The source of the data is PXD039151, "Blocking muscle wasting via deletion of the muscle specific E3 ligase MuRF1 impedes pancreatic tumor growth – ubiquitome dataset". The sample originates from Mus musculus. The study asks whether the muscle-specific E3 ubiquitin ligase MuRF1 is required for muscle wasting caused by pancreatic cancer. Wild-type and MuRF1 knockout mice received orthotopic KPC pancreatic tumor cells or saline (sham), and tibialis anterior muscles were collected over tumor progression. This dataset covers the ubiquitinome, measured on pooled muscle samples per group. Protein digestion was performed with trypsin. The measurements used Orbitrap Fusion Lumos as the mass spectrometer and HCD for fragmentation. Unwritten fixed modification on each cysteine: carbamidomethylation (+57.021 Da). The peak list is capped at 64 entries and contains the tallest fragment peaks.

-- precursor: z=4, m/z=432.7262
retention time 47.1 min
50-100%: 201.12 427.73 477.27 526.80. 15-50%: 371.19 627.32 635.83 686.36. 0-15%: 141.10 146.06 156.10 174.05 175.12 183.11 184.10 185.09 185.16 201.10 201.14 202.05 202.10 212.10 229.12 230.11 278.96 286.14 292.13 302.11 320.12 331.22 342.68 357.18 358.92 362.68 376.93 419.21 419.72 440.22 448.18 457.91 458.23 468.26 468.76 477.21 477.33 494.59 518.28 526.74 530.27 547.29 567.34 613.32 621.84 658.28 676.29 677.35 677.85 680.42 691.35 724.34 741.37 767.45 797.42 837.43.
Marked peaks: 175.12 = y1 | 331.22 = y2 | 547.29 = y4 | 342.68 = y5^2 | 741.37 = y6 | 371.19 = y6^2 | 427.73 = y7^2 | 477.27 = y8^2 | 526.80 = y9^2 | 635.83 = y10^2 | 686.36 = y11^2 | 457.91 = y11^3 | 229.12 = b2 | 286.14 = b3 | 357.18 = b4 | 676.29 = b6 | 530.27 = y4-17 | 724.34 = y6-17 | 362.68 = y6-17^2 | 837.43 = y7-17 | 468.26 = y8-18^2 | 468.76 = y8-17^2 | 518.28 = y9-17^2 | 627.32 = y10-17^2 | 677.35 = y11-18^2 | 677.85 = y11-17^2 | 440.22 = b5-18 | 658.28 = b6-18 | 201.12 = a2 | 212.10 = internal GAT-18 | 230.11 = internal GAT | 292.13 = internal TW[Dioxidation]-28 | 302.11 = internal TW[Dioxidation]-18 | 320.12 = internal TW[Dioxidation] | 448.18 = internal GATW[Dioxidation]
First choice: DLGATW[Dioxidation]VVLGHSERR, 0.90
Formula: C74H118N24O24 | Monoisotopic mass: 1726.8751 Da | Bonds covered: 12 of 14 | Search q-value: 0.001 | Protein: Triosephosphate isomerase (Tpi1, P17751) | Protein positions: 86-100 | Precursor neutral mass: 1726.876 Da | Residues whose order the peaks leave open: D1-L2, S12-E13